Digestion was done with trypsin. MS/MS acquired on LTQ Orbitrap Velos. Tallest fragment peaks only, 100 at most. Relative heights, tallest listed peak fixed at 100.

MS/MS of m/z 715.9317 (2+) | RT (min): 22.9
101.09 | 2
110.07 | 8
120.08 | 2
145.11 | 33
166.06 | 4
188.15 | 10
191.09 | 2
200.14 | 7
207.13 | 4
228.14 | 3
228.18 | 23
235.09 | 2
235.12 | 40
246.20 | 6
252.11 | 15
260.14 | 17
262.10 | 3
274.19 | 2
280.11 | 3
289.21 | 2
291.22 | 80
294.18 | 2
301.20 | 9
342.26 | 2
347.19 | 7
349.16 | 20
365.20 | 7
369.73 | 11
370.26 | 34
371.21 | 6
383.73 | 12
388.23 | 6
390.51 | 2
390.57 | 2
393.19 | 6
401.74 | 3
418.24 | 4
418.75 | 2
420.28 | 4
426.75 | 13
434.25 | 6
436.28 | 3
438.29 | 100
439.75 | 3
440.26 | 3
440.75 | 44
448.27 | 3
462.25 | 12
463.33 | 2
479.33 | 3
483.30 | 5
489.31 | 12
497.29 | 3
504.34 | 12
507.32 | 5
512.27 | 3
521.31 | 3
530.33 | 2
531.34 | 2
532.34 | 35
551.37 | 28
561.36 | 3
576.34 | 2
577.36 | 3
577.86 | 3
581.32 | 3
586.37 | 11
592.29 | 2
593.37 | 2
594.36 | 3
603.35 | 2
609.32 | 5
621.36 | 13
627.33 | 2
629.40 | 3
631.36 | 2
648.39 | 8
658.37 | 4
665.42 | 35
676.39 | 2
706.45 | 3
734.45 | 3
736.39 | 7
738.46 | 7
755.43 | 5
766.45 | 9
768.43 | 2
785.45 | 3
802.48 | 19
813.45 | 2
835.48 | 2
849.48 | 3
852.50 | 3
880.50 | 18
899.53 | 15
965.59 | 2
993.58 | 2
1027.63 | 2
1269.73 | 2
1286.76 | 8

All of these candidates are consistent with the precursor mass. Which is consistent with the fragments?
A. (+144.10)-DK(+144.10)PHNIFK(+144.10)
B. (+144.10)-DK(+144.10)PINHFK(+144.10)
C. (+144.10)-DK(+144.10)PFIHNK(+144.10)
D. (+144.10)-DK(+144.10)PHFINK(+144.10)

A

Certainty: 0.99
Fragment assignments:
110.07 → imm. H
120.08 → imm. F
145.11 → intact tag
200.14 → NI-CO internal
207.13 → PH-CO internal
228.14 → NI internal
235.12 → PH internal
252.11 → HN internal
260.14 → b1
274.19 → y1-NH3
291.22 → y1
342.26 → K(+144.10)P-CO internal
349.16 → PHN internal
365.20 → HNI internal
370.26 → K(+144.10)P internal
383.73 → b4++
401.74 → y5++
420.28 → y2-H2O
438.29 → y2
440.75 → b5++
462.25 → PHNI internal
497.29 → b6++
504.34 → a2
507.32 → K(+144.10)PH internal
512.27 → HNIF internal
532.34 → b2
551.37 → y3
577.86 → y7-NH3++
586.37 → y7++
609.32 → PHNIF internal
621.36 → K(+144.10)PHN internal
629.40 → b3
648.39 → y4-NH3
665.42 → y4
738.46 → a4
766.45 → b4
785.45 → y5-NH3
802.48 → y5
852.50 → a5
880.50 → b5
899.53 → y6
965.59 → a6
993.58 → b6